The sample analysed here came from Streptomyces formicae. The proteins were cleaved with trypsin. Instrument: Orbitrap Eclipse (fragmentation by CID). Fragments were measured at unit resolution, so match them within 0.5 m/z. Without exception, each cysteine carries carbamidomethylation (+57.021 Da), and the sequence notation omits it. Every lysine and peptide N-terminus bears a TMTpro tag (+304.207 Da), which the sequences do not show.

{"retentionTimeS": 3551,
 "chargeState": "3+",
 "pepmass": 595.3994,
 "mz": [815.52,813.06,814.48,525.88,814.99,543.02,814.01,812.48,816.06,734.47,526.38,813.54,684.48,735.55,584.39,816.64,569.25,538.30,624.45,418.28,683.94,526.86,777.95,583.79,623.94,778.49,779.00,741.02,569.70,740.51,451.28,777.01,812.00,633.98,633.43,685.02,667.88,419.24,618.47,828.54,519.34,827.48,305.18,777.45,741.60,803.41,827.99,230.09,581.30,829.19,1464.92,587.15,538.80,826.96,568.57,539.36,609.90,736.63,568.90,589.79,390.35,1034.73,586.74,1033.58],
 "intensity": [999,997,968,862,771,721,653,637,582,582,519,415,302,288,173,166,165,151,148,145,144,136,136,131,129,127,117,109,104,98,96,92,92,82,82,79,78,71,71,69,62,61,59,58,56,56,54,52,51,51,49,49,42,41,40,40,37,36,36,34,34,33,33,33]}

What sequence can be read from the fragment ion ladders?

The uncharged mass of the precursor at m/z 595.3994 (3+) is 1783.176 Da.

y ions: C-terminus first, starting mass water plus a proton (19.018):
y1 451.28: +432.26 = K(+304.21)
y2 538.30: +87.02 = S
y4 734.47: +196.17 = maybe P + V; order not shown
Between the last y ion and the whole peptide (MH+): 1049.71 = a stretch that the mass alone does not identify

b ions in order from the N-terminus, measured from a proton (1.007):
b1 418.28: +417.27 = L/I with the terminal +304.21
b2 519.34: +101.06 = T
b3 618.47: +99.13 = V

Joining the ladders at b 618.47 and y 734.47: 432.25 = K(+304.21)

These steps get as far as LTVK<196.17>SK, leaving the gaps open. Read L as L or I.

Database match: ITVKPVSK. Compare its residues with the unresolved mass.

PV accounts for the 196.17 gap (calc. 196.121).
Its calculated mass is 1783.175 Da, and the precursor gives 1783.176.

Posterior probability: 99%
Fragment annotation:
* 390.35 = a(1)
* 418.28 = b(1)
* 451.28 = y(1)
* 519.34 = b(2)
* 525.88 = b(4) 2+
* 538.30 = y(2)
* 584.39 = y(5) 2+
* 618.47 = b(3)
* 623.94 = b(6) 2+
* 633.43 = y(6) 2+
* 683.94 = y(7) 2+
* 734.47 = y(4)
* 735.55 = y(4) M+1
* 1033.58 = b(4)-NH3